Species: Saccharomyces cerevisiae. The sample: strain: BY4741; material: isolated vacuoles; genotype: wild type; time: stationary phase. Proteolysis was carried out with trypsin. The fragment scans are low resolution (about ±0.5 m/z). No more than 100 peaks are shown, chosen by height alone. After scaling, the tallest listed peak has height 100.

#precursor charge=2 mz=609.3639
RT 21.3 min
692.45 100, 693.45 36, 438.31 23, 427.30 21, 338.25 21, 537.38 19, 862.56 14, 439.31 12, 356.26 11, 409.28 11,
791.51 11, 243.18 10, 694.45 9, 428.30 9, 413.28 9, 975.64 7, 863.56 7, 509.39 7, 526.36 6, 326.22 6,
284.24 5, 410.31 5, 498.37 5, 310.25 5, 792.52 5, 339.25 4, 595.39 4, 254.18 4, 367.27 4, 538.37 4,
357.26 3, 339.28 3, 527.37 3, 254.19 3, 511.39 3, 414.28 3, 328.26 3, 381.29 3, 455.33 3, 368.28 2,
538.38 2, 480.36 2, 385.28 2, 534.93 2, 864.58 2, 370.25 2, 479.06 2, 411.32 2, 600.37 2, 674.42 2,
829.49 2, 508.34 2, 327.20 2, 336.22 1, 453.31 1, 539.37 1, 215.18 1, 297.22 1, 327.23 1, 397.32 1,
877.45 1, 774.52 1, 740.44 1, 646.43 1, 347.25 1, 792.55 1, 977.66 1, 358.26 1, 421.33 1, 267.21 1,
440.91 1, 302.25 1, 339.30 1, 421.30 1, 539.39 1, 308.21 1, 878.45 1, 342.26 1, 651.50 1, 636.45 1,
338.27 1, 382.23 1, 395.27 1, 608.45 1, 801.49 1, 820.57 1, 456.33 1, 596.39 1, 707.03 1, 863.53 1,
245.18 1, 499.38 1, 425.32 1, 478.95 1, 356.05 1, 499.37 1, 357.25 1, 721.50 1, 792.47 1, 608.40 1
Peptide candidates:
1) EILAVPGVIAVH, high, 99%
Modifications: none; Chemical formula: C57H96N14O15; Theoretical neutral mass: 1216.7180 Da; Share of listed intensity explained: 56%; Species: Saccharomyces cerevisiae
Peak identities:
326.22 → y3+
439.31 → y4+
538.37 → y5+
692.45 → y7+
791.51 → y8+
862.56 → y9+
975.64 → y10+
243.18 → b2+
356.26 → b3+
427.30 → b4+
526.36 → b5+
338.25 → b3-H2O+
409.28 → b4-H2O+
328.26 → a3+
498.37 → a5+
357.25 → b3+ iso1
693.45 → y7+ iso1
792.47 → y8+ iso1
863.53 → y9+ iso1